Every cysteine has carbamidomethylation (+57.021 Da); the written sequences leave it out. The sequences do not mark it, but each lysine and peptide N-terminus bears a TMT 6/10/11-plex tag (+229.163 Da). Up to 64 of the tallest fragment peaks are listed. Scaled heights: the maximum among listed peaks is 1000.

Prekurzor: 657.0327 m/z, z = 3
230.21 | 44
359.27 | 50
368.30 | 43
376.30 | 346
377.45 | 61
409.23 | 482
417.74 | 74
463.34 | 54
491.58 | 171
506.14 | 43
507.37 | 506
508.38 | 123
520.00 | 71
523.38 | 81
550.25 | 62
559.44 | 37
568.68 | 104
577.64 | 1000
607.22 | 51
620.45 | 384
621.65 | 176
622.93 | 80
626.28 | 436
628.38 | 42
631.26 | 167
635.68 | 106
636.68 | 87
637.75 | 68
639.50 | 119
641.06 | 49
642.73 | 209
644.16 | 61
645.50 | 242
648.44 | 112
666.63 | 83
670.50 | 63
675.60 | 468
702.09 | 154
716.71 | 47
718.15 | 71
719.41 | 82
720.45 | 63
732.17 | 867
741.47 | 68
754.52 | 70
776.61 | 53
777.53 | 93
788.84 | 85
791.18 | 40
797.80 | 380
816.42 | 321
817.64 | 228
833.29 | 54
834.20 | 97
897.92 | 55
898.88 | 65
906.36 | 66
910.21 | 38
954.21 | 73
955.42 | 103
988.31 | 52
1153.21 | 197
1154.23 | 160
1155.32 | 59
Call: HEVASVEGDPVIMK
Conf.: 0.99
Modifications: only the fixed ones
Calculated mass: 1968.0756 Da
Mass error: +0.3 ppm
Bonds covered: 8 of 13
Protein match: Nondiscriminating glutamyl-tRNA synthetase EARS2, mitochondrial (EARS2, Q5JPH6)
Protein positions: 208-221
Protein's organism: Homo sapiens
Marked peaks: 376.30 = y1+ +K | 507.37 = y2+ +M | 620.45 = y3+ +I | 719.41 = y4+ +V | 816.42 = y5+ +P | 559.44 = y8++ +EGD | 491.58 = b7++ | 520.00 = b8++ +G | 577.64 = b9++ +D | 626.28 = b10++ +P | 675.60 = b11++ +V | 732.17 = b12++ +I | 797.80 = b13++ +M | 359.27 = y1-NH3+ | 648.44 = b4-H2O+ | 377.45 = y1+ 13C | 508.38 = y2+ 13C

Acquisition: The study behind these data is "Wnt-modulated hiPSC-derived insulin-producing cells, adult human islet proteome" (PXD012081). Organism of origin: Homo sapiens. The sample: run type: fraction series; material: hiPSC-derived pancreatic endocrine cells and adult pancreatic islets (mixed in TMT pool); extract: basic pH reversed-phase peptide fraction. The proteins were cleaved with trypsin. Tandem mass spectra were obtained on Orbitrap Fusion by means of CID fragmentation. Fragment tolerance: 0.5 m/z.